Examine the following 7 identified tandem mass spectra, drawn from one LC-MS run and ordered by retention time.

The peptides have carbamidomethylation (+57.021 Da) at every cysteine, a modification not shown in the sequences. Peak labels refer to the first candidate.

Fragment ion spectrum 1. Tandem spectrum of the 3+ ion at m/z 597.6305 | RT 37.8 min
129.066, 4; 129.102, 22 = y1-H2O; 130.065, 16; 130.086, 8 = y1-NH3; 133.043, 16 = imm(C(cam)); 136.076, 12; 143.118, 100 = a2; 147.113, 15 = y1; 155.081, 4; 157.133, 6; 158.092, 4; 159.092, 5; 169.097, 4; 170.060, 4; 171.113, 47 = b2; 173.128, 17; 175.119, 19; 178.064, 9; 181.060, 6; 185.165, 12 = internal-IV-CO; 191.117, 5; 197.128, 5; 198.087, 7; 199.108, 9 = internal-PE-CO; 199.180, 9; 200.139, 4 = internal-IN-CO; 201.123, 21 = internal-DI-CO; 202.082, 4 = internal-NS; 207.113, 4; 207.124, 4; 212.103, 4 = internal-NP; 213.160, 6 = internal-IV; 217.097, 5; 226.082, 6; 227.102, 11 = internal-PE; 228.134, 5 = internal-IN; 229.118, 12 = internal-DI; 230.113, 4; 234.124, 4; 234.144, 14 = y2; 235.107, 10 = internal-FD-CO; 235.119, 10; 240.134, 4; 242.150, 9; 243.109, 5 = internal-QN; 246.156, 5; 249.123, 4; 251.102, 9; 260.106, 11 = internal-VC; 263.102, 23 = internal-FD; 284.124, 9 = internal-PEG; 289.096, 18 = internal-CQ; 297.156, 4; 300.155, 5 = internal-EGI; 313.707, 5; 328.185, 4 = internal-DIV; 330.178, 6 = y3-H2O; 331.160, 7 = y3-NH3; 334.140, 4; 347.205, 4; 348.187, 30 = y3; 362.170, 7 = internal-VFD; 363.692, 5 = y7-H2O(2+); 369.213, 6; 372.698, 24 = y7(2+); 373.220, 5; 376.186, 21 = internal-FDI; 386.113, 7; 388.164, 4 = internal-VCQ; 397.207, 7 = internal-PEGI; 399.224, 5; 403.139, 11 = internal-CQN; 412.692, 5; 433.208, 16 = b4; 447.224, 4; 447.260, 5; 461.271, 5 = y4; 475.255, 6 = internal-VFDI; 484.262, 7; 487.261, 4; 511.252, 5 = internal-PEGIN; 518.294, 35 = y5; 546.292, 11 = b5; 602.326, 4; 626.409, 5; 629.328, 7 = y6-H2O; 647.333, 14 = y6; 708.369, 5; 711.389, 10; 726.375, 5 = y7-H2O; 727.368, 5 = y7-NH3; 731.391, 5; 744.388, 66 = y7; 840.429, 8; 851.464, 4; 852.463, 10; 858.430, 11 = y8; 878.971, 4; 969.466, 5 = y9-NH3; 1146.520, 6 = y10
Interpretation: AVFDIVCQNPEGINSK (99%)
Error: +1.6 ppm

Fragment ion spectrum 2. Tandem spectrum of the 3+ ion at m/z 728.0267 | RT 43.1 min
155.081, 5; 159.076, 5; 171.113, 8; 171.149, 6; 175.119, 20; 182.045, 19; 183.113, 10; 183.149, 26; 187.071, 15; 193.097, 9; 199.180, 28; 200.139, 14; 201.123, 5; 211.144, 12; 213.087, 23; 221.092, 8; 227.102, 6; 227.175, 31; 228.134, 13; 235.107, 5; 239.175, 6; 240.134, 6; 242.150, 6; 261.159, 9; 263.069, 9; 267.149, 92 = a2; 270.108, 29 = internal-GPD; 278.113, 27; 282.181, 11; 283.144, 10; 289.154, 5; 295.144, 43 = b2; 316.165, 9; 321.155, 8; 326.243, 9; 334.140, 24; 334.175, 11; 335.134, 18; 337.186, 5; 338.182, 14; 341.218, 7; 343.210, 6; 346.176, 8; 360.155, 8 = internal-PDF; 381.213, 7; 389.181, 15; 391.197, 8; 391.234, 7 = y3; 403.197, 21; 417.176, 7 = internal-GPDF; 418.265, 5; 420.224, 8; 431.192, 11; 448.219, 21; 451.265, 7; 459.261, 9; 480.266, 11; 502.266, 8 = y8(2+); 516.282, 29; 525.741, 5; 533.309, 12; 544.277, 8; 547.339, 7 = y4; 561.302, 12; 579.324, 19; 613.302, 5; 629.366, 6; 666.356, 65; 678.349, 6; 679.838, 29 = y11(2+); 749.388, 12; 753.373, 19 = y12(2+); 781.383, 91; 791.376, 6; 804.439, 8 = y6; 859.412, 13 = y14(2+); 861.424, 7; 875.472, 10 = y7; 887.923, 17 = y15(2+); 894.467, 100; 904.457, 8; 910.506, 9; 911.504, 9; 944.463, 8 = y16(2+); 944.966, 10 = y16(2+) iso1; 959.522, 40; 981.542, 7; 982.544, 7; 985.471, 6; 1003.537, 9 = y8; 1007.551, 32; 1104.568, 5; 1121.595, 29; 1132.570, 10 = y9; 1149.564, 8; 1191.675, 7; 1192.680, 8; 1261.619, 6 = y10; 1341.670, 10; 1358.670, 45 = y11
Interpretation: FFLGPDFPEEQAQERPFK (99%)
Error: +2.4 ppm

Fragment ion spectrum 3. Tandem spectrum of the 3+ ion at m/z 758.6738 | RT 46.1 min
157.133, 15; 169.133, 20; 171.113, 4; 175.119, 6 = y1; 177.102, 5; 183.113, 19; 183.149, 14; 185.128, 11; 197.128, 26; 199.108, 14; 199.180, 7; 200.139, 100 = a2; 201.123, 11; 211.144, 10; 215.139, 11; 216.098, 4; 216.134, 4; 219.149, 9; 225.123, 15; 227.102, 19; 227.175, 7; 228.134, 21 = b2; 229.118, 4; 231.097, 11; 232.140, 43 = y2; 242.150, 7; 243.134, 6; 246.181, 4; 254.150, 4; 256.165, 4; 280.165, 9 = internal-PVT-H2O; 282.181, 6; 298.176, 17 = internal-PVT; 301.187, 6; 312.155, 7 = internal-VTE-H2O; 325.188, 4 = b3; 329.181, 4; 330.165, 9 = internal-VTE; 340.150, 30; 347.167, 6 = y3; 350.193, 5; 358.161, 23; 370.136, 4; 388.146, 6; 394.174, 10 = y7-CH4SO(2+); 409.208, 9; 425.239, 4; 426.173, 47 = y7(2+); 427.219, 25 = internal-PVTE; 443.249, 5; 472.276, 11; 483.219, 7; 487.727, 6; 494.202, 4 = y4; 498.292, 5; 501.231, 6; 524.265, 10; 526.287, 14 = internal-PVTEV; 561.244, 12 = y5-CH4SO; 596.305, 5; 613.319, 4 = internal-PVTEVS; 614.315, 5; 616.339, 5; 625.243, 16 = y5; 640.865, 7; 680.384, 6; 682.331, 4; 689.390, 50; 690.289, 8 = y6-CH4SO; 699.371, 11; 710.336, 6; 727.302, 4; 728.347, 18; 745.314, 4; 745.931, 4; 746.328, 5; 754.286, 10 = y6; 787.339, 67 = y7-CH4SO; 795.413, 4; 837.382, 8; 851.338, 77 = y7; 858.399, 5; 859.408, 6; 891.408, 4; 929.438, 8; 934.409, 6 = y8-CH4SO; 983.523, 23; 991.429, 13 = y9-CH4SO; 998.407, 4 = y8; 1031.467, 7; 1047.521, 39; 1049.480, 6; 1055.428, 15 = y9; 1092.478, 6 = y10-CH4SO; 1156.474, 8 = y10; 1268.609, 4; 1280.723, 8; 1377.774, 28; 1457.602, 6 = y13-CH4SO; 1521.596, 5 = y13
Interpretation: NIPVTEVSDYTGFPEMM[Oxidation]DGR (95%)
Error: +0.7 ppm

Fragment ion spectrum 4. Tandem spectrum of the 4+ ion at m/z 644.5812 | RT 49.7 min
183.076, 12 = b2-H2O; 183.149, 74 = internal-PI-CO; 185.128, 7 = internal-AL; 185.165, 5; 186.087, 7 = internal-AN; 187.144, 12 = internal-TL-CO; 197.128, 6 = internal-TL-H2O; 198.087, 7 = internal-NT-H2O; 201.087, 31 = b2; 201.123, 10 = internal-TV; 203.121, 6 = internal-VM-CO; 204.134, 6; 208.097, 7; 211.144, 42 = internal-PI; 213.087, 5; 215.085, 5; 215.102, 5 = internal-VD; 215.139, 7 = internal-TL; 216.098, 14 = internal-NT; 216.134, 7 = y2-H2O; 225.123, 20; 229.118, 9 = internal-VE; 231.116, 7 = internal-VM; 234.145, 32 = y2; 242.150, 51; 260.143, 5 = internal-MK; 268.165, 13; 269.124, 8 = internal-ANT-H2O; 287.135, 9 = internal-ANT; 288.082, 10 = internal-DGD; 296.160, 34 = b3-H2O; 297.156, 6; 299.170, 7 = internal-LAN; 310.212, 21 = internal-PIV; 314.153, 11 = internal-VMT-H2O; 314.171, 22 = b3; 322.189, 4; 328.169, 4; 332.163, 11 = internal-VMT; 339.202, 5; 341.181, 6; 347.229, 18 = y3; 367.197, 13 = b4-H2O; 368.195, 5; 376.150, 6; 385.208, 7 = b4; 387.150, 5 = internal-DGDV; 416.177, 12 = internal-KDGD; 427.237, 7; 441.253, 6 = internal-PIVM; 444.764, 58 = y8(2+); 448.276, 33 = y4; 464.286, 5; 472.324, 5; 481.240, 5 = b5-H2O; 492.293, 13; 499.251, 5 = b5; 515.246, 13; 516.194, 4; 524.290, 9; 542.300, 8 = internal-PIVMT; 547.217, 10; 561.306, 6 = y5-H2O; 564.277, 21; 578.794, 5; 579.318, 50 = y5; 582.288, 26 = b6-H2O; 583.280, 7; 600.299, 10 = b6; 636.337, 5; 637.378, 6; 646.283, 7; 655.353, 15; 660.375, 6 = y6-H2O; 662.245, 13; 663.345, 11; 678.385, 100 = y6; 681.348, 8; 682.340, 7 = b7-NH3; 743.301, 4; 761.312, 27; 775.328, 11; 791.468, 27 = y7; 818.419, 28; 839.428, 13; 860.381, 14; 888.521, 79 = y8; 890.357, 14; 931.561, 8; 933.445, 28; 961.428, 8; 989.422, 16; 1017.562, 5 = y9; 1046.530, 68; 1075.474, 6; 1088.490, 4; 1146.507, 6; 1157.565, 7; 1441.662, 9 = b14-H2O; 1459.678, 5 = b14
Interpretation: EALANTVVDMKDGDVEPIVMTLSK (99%)
Error: +1.4 ppm

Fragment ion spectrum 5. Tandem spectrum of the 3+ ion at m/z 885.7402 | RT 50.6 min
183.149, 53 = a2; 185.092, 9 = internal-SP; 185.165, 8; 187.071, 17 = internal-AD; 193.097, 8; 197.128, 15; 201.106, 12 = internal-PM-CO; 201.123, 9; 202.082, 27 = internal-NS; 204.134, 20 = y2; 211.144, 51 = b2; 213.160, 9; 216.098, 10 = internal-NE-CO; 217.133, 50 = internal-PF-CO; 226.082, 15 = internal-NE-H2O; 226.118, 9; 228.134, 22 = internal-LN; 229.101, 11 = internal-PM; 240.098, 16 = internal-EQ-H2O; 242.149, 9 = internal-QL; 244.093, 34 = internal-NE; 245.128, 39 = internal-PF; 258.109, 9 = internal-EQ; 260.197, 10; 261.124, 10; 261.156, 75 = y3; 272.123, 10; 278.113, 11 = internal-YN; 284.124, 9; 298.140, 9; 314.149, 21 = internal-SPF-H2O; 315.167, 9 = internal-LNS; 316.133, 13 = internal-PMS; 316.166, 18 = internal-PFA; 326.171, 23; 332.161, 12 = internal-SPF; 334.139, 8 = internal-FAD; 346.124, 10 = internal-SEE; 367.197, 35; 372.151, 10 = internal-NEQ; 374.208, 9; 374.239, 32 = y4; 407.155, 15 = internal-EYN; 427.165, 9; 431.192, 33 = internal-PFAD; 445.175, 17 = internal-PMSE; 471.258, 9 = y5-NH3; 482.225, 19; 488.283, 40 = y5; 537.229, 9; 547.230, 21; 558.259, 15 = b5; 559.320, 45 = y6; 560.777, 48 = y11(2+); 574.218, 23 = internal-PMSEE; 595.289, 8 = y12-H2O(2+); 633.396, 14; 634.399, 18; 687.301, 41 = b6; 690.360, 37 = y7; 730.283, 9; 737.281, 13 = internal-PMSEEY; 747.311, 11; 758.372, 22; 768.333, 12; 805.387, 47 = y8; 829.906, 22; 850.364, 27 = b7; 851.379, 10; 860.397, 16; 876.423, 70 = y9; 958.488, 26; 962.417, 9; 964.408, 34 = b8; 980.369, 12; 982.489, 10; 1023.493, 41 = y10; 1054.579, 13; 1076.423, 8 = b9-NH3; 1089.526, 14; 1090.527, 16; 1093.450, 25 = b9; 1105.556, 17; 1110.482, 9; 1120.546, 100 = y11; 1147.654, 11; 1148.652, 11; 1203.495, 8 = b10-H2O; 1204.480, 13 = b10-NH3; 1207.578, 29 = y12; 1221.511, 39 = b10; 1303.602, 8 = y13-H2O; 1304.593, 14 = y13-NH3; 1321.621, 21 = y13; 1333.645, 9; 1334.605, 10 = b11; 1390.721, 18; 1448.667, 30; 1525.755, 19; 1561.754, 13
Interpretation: LPMSEEYNEQLNSPFADMANIGGK (99%)
Error: -0.2 ppm

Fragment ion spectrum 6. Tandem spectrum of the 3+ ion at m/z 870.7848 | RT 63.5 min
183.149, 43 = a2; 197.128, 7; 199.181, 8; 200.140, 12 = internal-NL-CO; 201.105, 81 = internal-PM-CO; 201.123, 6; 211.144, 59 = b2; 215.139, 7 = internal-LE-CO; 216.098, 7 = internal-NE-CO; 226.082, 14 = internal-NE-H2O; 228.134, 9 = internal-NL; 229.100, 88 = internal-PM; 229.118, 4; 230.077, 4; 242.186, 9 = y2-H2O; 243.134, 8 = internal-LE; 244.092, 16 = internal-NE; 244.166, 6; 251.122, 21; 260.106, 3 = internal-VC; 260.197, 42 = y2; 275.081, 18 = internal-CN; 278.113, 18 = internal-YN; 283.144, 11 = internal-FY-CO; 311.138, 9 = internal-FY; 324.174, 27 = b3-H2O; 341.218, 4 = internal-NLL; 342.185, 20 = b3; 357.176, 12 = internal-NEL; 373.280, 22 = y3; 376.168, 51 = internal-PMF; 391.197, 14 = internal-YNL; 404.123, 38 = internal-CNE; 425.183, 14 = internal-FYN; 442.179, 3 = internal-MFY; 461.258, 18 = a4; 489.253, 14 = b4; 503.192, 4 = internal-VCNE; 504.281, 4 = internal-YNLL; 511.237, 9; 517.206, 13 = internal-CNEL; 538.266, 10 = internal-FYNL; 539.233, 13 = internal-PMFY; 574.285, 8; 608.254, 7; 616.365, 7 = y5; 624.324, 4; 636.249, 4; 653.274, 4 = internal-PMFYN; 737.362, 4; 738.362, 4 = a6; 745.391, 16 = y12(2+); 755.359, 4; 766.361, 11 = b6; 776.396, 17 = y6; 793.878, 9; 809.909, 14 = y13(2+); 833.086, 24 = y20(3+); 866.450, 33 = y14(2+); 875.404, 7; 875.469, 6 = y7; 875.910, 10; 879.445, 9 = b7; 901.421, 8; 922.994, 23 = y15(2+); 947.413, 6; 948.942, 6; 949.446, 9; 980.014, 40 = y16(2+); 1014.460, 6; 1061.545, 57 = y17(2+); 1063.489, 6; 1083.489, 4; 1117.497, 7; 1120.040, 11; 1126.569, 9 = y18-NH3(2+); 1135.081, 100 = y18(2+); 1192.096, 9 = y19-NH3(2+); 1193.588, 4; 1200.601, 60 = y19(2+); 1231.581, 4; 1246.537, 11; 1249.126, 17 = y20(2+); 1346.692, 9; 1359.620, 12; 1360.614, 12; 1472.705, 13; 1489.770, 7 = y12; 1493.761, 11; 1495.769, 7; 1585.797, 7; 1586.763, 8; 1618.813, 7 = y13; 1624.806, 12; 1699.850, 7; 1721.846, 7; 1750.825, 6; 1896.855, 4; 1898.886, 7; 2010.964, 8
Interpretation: LPMFYNLLESERELVCNELIK (99%)
Error: +3.5 ppm

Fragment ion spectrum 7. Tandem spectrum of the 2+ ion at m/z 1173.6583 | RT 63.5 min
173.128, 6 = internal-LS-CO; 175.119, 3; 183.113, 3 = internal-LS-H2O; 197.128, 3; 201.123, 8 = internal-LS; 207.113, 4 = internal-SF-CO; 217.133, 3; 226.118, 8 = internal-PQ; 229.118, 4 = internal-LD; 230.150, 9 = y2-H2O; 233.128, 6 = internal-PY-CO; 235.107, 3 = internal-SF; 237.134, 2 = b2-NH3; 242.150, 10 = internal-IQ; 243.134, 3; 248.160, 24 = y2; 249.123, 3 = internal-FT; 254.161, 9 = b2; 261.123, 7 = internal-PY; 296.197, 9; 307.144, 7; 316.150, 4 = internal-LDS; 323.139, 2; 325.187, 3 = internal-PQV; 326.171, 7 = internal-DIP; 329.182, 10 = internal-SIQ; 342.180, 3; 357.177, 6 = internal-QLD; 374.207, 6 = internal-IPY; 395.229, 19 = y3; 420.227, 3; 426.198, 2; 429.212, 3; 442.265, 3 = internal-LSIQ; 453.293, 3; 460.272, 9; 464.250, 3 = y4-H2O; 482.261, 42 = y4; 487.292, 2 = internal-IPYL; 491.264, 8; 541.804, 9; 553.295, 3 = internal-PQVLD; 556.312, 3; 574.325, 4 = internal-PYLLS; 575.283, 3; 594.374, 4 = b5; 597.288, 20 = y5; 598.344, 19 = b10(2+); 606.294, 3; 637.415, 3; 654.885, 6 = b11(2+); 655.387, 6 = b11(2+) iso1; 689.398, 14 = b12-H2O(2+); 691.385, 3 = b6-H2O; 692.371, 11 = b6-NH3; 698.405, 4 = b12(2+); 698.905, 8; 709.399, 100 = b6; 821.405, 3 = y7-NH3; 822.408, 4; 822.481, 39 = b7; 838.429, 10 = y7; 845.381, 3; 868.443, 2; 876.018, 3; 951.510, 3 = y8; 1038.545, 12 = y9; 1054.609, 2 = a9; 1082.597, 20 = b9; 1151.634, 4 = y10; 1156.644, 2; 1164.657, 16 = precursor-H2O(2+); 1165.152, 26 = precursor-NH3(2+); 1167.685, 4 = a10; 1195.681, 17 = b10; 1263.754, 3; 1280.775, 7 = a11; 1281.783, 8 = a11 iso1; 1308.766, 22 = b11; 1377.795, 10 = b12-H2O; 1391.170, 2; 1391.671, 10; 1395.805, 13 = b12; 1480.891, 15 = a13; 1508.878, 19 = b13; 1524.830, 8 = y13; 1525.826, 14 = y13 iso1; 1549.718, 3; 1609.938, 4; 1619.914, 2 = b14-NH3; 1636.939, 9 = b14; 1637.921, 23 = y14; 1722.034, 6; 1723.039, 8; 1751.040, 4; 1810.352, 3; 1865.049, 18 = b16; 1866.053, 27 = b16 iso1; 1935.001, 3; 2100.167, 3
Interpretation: RPQVLDIPYLLSIQLDSFTK (99%)
Error: +1.1 ppm

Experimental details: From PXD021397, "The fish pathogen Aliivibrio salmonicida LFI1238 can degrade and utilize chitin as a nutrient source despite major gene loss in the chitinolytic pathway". In terms of species, the sample is from Aliivibrio salmonicida LFI1238. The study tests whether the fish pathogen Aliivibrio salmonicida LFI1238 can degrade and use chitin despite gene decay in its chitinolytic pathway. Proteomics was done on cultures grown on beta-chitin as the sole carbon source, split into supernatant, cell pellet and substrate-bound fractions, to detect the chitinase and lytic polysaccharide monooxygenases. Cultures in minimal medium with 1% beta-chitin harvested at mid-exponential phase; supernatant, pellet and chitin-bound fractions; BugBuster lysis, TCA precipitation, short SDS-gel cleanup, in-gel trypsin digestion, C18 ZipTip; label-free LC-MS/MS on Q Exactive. The sample: strain: LFI1238; medium: minimal medium with 1% beta-chitin as sole carbon source; time: mid-exponential phase. The digest was prepared with trypsin. Recorded with HCD fragmentation (instrument: Q Exactive).